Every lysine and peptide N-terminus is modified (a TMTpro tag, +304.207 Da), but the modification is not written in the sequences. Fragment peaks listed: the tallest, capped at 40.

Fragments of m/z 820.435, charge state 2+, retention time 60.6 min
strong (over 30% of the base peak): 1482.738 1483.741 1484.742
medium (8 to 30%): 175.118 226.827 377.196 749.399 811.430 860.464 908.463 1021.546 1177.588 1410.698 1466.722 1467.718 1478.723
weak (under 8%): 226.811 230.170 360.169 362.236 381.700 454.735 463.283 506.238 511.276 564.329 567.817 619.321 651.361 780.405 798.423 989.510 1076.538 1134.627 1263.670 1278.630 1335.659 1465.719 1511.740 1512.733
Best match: GTTSEQIIEMAR (0.99)
Modifications: only the fixed ones
Monoisotopic mass: 1638.8572 Da
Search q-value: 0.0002
Order not shown by the fragments: M10-A11
Peak annotations: 175.12 = y1, 360.17 = y3-NH3, 362.24 = b1, 377.20 = y3, 463.28 = b2, 506.24 = y4, 564.33 = b3, 619.32 = y5, 651.36 = b4, 780.41 = b5, 811.43 = prec-H2O^2+, 860.46 = y7, 908.46 = b6, 989.51 = y8, 1021.55 = b7, 1076.54 = y9, 1134.63 = b8, 1177.59 = y10, 1263.67 = b9, 1278.63 = y11

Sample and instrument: Digestion protease: trypsin. The mass spectrometer used for acquisition was Orbitrap Fusion Lumos.